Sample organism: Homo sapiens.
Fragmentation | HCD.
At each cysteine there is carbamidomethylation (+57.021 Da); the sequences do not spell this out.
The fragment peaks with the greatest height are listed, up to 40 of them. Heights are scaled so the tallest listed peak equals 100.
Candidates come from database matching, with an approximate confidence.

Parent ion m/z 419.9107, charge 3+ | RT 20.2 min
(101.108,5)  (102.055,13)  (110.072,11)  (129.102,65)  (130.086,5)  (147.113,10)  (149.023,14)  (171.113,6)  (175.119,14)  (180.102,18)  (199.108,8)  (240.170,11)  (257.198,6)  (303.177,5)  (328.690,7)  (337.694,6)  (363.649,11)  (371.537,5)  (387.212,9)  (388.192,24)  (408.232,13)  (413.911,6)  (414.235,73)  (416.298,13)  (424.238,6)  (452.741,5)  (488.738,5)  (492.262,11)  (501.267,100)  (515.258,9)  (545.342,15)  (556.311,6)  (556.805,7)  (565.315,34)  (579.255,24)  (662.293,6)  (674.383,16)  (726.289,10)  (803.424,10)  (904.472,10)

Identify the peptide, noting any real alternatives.
1) KKPTEEEIRK (prob. 99%)

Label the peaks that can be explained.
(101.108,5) [a1]  (102.055,13) [imm(E)]  (110.072,11) [?]  (129.102,65) [b2^2]  (130.086,5) [y1-NH3]  (147.113,10) [y1]  (149.023,14) [?]  (171.113,6) [PT-CO internal]  (175.119,14) [?]  (180.102,18) [?]  (199.108,8) [PT internal]  (240.170,11) [b2-NH3]  (257.198,6) [b2]  (303.177,5) [?]  (328.690,7) [y5-H2O^2]  (337.694,6) [y5^2]  (363.649,11) [?]  (371.537,5) [?]  (387.212,9) [?]  (388.192,24) [?]  (408.232,13) [?]  (413.911,6) [precursor-H2O^3]  (414.235,73) [precursor-NH3^3]  (416.298,13) [y3]  (424.238,6) [?]  (452.741,5) [y7^2]  (488.738,5) [?]  (492.262,11) [y8-H2O^2]  (501.267,100) [y8^2]  (515.258,9) [?]  (545.342,15) [y4]  (556.311,6) [b9^2]  (556.805,7) [y9-NH3^2]  (565.315,34) [y9^2]  (579.255,24) [?]  (662.293,6) [?]  (674.383,16) [y5]  (726.289,10) [?]  (803.424,10) [y6]  (904.472,10) [y7]